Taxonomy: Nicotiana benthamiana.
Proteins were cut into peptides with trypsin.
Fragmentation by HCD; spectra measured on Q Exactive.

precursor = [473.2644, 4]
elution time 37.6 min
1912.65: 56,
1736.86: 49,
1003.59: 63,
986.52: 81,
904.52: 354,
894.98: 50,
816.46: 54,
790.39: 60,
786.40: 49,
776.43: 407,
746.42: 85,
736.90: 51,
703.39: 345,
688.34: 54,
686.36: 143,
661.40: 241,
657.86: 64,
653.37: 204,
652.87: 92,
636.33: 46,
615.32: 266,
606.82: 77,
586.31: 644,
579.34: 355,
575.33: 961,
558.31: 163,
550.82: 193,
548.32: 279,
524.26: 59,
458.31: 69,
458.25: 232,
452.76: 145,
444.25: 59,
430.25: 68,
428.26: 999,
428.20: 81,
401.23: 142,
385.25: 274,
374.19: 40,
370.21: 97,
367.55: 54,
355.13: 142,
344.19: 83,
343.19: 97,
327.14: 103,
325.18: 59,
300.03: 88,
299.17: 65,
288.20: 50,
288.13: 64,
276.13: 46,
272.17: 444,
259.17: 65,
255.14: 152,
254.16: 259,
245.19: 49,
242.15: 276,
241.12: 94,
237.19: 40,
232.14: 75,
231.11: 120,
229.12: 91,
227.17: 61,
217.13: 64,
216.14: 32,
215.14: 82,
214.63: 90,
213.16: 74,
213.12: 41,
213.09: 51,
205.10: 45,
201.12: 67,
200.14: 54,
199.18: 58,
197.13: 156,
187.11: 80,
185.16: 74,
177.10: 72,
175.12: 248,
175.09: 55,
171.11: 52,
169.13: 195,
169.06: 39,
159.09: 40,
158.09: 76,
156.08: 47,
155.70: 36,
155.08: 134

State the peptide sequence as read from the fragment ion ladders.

The precursor at m/z 473.2644 with charge 4+ has a neutral mass of 1889.028 Da.

The y ladder begins at 19.018 (water plus a proton) and is read from the C-terminus:
y1 175.12: +156.10 = R
y2 272.17: +97.05 = P
y3 385.25: +113.08 = L/I
y4 548.32: +163.07 = Y
y5 661.40: +113.08 = L/I
y6 776.43: +115.03 = D
y7 904.52: +128.09 = K
y8 1003.59: +99.07 = V
MH+ - last y ion: 886.45 = a gap of unknown composition

We read the b series from the N-terminus, starting from a proton (1.007):
b2 254.16: +253.15 = a gap that could be P + R
b3 401.23: +147.07 = F
b4 458.25: +57.02 = G
b5 586.31: +128.06 = Q
b7 790.39: +204.08 = a gap that could be F + G
b9 986.52: +196.13 = a gap that could be P + V

Between the cleavages of b 790.39 and y 1003.59, by the precursor mass: 97.06 = P

Reading, N- to C-terminus: [253.15 Da]FGQ[204.08 Da]PVKDLYLPR (unresolved stretches are given as masses). L is written for L/I.

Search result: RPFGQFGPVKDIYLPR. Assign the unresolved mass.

- RP: calculated 253.154, observed 253.15
- FG: calculated 204.090, observed 204.08
Peptide mass: 1889.031 Da (calculated).

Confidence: almost certain, 99%
Peak labels:
internal GP: 155.08
y1-NH3: 158.09
internal PV-CO: 169.13
y1: 175.12
internal FG-CO: 177.10
internal PV: 197.13
internal DI-CO: 201.12
internal FG: 205.10
internal DI: 229.12
b2: 254.16
y2-NH3: 255.14
y2: 272.17
internal QF: 276.13
y9 3+: 367.55
y3: 385.25
b3: 401.23
a4: 430.25
y7-NH3 2+: 444.25
y7 2+: 452.76
b4: 458.25
y4: 548.32
y9 2+: 550.82
a5: 558.31
y10 2+: 579.34
b5: 586.31
b11 2+: 615.32
y11 2+: 652.87
y5: 661.40
y13-NH3 2+: 736.90
y6: 776.43
b7: 790.39
y7: 904.52
b9: 986.52
y8: 1003.59